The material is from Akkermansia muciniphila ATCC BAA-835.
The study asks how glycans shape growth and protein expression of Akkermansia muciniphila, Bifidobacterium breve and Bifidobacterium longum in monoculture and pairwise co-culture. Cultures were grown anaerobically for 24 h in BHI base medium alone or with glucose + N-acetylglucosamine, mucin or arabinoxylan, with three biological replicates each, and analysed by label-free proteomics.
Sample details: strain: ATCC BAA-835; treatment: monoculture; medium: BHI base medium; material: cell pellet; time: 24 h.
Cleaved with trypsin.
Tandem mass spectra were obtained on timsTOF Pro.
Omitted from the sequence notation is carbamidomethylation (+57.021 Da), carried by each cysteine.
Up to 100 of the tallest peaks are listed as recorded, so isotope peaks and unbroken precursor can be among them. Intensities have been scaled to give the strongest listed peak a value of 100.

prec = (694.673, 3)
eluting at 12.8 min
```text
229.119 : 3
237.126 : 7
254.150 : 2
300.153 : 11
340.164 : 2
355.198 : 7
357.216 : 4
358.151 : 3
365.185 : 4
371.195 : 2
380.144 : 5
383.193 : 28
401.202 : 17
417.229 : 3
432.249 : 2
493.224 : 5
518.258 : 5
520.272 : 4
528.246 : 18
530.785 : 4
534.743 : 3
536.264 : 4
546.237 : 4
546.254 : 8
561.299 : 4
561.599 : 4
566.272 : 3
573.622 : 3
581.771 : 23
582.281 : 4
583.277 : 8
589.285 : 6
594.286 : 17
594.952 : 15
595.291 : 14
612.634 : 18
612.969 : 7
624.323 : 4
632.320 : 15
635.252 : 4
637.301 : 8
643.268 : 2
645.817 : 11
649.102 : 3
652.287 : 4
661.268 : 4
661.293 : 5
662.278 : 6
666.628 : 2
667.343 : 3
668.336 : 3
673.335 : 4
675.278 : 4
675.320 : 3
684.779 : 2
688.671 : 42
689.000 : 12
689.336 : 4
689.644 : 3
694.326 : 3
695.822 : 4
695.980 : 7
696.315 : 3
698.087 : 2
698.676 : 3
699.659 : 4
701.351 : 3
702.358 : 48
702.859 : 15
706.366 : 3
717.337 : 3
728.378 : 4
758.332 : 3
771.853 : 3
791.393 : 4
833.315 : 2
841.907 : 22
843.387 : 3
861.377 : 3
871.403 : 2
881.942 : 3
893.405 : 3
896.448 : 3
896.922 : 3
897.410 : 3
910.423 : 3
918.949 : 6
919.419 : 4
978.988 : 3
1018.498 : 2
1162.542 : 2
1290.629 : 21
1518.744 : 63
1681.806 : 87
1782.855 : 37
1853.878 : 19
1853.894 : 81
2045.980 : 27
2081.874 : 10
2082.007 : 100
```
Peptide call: EVATYDLKPQM(+15.99)SAAEVADK [high]
PTMs: oxidation on M11; Molecular formula: C89H144N22O33S; Theoretical neutral mass: 2080.9987 Da; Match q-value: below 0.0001; Protein's organism: Akkermansia muciniphila; Measured neutral mass: 2080.997 Da
Fragment annotation:
mz,ion
229.119,b2
300.153,b3
380.144,int. TYD
383.193,b4-H2O
401.202,b4
432.249,y4
520.272,int. YDLK
546.254,b5-H2O
581.771,y11++
594.952,y16+++
595.291,y16+++ 13C
632.320,y6
637.301,y12-NH3++
645.817,y12++
661.293,b6-H2O
673.335,p-CH4SO+++
688.671,p-H2O+++
689.000,p-H2O+++ 13C
689.336,p-H2O+++ 13C2
702.358,y13++
702.859,y13++ 13C
717.337,b13-NH3++
918.949,y17-NH3++
919.419,y9-H2O
1162.542,y11
1290.629,y12
1518.744,y14
1681.806,y15
1782.855,y16
1853.894,y17
2082.007,p